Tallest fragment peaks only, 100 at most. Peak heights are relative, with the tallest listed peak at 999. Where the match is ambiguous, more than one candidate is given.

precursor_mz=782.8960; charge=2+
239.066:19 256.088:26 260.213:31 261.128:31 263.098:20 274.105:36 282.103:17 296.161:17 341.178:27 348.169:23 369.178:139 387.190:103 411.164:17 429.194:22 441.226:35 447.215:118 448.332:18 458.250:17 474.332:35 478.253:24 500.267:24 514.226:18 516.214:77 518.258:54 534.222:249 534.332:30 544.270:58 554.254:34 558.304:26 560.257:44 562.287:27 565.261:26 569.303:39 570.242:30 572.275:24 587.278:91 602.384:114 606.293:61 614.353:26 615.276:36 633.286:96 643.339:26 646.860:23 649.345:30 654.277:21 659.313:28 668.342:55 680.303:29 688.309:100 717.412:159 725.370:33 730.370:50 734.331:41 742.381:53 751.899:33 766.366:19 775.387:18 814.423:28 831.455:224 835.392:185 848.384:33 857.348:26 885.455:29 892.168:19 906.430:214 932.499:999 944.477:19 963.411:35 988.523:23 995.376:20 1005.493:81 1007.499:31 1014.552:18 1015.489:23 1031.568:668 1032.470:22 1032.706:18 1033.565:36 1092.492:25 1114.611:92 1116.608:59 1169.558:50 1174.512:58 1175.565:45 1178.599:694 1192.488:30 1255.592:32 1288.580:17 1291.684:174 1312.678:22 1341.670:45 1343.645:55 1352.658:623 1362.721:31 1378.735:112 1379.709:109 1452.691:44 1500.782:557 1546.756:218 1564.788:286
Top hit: DASLM[+15.9949]VTNDGATILK
How sure: 0.99
Chemical formula: C65H113N17O25S; Precursor error: -2.5 ppm; Explained intensity: 52%; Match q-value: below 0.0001; Taxon: Homo sapiens; Order taken from the database: D1-A2, G10-A11, T12-K15
Matched peaks: b3-H2O = 256.088 | int(LM[+15.9949]) = 261.128 | b3 = 274.105 | b4-H2O = 369.178 | b4 = 387.190 | y9-NH3²⁺ = 458.250 | y4 = 474.332 | b5-H2O = 516.214 | b5 = 534.222 | y6 = 602.384 | b6-H2O = 615.276 | b6 = 633.286 | y7 = 717.412 | b7 = 734.331 | y8-NH3 = 814.423 | y8 = 831.455 | b8 = 848.384 | y9 = 932.499 | b9 = 963.411 | y10-NH3 = 1014.552 | y10 = 1031.568 | y11-CH4SO = 1114.611 | b12-H2O = 1174.512 | y11 = 1178.599 | b13-NH3 = 1288.580 | y12 = 1291.684 | y13 = 1378.735 | p = 1564.788
Probable second peptide in the scan: ITPSYVAFTPEGER (2+), giving b5 = 562.287 | y5 = 587.278 | y7 = 835.392 | y8 = 906.430 | y9 = 1005.493 | y11 = 1255.592

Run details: The specimen is from Homo sapiens. Cleaved with trypsin. The instrument was timsTOF Pro 2.